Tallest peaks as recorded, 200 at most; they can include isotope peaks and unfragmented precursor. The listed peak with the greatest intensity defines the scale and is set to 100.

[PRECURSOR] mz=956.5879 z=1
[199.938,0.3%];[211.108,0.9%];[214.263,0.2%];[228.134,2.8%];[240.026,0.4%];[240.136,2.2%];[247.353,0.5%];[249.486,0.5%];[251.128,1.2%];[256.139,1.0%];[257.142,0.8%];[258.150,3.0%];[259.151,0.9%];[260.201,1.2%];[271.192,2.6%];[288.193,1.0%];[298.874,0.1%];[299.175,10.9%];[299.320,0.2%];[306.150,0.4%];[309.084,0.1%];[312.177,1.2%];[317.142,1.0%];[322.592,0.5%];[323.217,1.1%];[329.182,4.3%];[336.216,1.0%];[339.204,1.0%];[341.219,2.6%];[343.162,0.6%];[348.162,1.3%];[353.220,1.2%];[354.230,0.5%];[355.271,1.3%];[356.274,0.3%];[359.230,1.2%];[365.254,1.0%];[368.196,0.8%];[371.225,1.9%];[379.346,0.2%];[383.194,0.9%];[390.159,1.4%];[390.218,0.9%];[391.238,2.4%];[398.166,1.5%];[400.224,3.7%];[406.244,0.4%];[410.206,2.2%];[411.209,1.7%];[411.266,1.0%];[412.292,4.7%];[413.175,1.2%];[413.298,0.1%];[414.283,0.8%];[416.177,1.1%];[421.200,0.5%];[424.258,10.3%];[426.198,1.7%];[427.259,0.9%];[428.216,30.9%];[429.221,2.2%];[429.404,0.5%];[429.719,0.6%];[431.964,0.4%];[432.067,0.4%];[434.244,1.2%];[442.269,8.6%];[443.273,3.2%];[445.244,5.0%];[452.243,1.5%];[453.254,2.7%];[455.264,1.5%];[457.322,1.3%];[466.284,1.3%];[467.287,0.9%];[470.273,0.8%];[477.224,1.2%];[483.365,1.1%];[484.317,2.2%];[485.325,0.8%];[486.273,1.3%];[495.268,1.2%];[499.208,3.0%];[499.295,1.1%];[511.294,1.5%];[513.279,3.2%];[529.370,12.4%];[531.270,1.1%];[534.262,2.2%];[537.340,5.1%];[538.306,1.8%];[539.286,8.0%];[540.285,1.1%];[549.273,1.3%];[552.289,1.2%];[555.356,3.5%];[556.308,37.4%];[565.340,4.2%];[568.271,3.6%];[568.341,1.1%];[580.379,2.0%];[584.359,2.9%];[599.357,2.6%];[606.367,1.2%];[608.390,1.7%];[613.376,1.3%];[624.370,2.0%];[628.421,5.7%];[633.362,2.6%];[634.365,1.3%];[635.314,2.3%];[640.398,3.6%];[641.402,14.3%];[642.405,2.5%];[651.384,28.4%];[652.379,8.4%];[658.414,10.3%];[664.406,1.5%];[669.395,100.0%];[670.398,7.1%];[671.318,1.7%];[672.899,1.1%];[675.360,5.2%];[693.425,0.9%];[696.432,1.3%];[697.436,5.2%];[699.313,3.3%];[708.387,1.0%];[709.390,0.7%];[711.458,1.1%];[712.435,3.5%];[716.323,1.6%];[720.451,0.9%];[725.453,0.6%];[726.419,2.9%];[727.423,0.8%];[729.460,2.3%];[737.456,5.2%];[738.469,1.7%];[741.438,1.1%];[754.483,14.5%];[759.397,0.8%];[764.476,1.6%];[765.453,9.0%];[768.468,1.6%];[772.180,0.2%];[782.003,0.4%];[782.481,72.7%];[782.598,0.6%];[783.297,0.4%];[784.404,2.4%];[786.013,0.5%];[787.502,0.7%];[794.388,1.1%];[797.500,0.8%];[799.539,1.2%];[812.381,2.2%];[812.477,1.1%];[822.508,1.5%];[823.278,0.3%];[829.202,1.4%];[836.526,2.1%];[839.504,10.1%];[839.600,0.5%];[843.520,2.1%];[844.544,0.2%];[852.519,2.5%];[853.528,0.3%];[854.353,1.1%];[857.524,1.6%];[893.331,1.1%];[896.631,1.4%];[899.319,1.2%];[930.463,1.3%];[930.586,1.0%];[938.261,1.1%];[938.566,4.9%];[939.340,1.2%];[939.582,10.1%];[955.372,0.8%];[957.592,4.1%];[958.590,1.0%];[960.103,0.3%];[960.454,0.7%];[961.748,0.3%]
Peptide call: NLAEKLIGV
Chance of being right: 0.99
Chemical formula: C43H77N11O13 | Explained intensity: 67% | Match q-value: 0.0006 | Source protein: Ral GTPase-activating protein subunit beta (RALGAPB, Q86X10) | Location: 190-198 | Organism: Homo sapiens
Matched peaks:
  228.134 b_2
  240.136 internal EK-18
  258.150 internal EK
  259.151 internal EK isotope
  288.193 y_3
  299.175 b_3
  329.182 internal AEK
  353.220 internal EKL-18
  354.230 internal EKL-18 isotope
  355.271 internal KLI
  356.274 internal KLI isotope
  371.225 internal EKL
  400.224 a_4
  410.206 b_4-18
  412.292 internal KLIG
  413.298 internal KLIG isotope
  428.216 b_4
  429.221 b_4 isotope
  442.269 internal LAEK
  443.273 internal LAEK isotope
  484.317 internal EKLI
  485.325 internal EKLI isotope
  529.370 y_5
  538.306 b_5-18
  539.286 b_5-17
  540.285 b_5-17 isotope
  556.308 b_5
  640.398 y_6-18
  641.402 y_6-17
  642.405 y_6-17 isotope
  651.384 b_6-18
  652.379 b_6-17
  658.414 y_6
  669.395 b_6
  670.398 b_6 isotope
  711.458 y_7-18
  712.435 y_7-17
  729.460 y_7
  754.483 a_7
  764.476 b_7-18
  765.453 b_7-17
  782.481 b_7
  839.504 b_8
  938.566 precursor-18

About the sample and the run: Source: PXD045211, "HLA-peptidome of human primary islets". Sample organism: Homo sapiens. The spectra come from peptides that were not subjected to protease digestion. Analysis was carried out on timsTOF SCP.